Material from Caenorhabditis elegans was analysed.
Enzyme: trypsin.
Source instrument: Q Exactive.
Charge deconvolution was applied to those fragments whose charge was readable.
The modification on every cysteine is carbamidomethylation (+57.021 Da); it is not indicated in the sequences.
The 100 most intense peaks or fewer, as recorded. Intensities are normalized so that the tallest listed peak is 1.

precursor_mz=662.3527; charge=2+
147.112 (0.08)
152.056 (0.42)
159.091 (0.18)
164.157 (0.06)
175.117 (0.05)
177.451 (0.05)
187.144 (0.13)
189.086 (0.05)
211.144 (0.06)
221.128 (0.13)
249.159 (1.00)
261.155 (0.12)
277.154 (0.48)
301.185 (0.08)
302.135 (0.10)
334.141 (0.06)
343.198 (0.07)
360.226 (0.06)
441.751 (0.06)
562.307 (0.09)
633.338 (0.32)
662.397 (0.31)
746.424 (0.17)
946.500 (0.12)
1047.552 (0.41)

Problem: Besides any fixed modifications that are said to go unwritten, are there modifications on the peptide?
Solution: No, none to report.

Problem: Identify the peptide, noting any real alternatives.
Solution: YLTAELAAMNVK
Chance of being right: 0.99

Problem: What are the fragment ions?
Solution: 249.16 a2; 277.15 b2; 1047.55 y10; 633.34 y6; 746.42 y7; 946.50 y9; 302.14 int. TAE; 562.31 y5; 147.11 y1; 343.20 y3-17; 360.23 y3

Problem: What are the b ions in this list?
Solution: b2.